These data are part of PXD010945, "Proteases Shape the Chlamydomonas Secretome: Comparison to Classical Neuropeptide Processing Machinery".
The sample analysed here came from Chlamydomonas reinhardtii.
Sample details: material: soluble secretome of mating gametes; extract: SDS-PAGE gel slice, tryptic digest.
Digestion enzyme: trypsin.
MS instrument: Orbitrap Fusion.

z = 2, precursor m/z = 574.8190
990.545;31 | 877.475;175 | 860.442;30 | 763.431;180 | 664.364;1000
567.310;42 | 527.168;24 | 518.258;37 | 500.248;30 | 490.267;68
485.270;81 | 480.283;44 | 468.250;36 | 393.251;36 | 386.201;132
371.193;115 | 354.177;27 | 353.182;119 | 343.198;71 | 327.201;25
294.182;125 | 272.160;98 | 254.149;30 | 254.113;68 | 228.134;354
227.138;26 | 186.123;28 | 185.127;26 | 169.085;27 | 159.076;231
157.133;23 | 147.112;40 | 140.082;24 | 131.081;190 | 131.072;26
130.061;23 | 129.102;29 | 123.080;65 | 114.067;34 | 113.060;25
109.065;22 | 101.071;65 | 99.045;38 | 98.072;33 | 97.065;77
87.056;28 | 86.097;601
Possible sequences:
* SALNVPSSVFK	99%
Chemical formula: C52H85N13O16; Theoretical neutral mass: 1147.6237 Da; Precursor error: -0.2 ppm; Share of listed intensity explained: 80%; Backbone bonds with an ion: 9 of 10; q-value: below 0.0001; Protein match: Arsenate reductase (ACR2.2, A8IUB5); Organism: Chlamydomonas reinhardtii; Precursor neutral mass: 1147.623 Da; Order not fixed by the main ion series: S1-A2
Annotated peaks: y6+ at 664.364 | imm. L/I at 86.097 | int. LN at 228.134 | b2+ at 159.076 | a2+ at 131.081 | y7+ at 763.431 | y8+ at 877.475 | b4+ at 386.201 | y2+ at 294.182 | int. VPSS at 371.193 | b3+ at 272.160 | b5+ at 485.270 | y4+ at 480.283 | y5+ at 567.310 | y1+ at 147.112 | int. PSSVF at 518.258 | y3+ at 393.251 | b5-NH3+ at 468.250 | b3-H2O+ at 254.149 | y8-NH3+ at 860.442 | y1-H2O+ at 129.102 | imm. N at 87.056 | int. AL at 185.127 | int. LNV at 327.201 | int. AL-CO at 157.133